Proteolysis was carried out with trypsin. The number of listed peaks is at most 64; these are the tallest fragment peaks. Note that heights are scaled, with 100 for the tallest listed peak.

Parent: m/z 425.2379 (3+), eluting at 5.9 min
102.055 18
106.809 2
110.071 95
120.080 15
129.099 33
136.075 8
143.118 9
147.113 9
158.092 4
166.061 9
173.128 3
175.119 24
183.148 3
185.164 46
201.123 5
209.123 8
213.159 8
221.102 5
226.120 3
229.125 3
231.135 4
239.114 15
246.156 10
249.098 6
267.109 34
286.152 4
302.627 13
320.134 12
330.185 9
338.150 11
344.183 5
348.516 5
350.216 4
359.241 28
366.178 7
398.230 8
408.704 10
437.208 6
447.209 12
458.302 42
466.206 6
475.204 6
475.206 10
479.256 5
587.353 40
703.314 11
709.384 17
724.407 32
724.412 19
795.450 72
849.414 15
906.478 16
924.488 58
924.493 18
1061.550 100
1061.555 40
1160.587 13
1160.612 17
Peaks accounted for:
m/z 102.055: imm(E)
m/z 110.071: imm(H)
m/z 158.092: y1-NH3+
m/z 175.119: y1+
m/z 185.164: a2+
m/z 213.159: b2+
m/z 239.114: int(HE-CO)
m/z 246.156: y2+
m/z 249.098: int(HE-H2O)
m/z 267.109: int(HE)
m/z 344.183: b6++
m/z 350.216: b3+
m/z 359.241: y3+
m/z 366.178: int(VHE)
m/z 398.230: y7++
m/z 408.704: b7++
m/z 458.302: y4+
m/z 475.206: int(HEAH)
m/z 479.256: b4+
m/z 587.353: y5+
m/z 724.412: y6+
m/z 795.450: y7+
m/z 906.478: y8-H2O+
m/z 924.488: y8+
m/z 1061.550: y9+
m/z 1160.612: y10+
Call: IVHEAHEVLAR
Reliability: near certain
Calculated monoisotopic mass: 1272.6939 Da
Precursor error: -1.6 ppm
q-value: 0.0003
Order not shown by the fragments: none